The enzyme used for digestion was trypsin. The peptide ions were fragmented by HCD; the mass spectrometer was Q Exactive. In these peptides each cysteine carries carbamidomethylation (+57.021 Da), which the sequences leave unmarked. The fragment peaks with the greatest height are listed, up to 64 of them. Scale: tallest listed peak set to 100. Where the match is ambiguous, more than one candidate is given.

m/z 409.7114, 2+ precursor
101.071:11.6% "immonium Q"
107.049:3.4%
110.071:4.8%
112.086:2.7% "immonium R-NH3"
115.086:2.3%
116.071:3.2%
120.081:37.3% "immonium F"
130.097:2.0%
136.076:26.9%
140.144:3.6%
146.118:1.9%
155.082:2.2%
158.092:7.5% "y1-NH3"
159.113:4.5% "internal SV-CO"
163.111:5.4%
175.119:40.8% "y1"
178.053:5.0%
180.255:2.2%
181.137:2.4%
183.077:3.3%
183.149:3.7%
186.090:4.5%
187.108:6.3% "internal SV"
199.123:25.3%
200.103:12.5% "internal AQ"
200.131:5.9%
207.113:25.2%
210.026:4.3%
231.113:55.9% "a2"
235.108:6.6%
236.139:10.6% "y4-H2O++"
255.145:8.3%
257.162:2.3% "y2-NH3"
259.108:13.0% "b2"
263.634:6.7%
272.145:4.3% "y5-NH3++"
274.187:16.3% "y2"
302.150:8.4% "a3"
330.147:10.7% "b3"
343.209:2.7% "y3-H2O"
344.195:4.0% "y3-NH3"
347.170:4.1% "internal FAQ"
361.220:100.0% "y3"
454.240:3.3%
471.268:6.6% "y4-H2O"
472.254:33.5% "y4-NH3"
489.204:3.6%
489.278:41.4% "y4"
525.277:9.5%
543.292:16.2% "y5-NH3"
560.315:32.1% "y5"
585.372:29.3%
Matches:
1) [-17.0265]-QFAQSVR [99%]
Mass error: -0.0 ppm | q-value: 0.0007 | Precursor neutral mass: 817.408 Da | Order not shown by the fragments: Q1-F2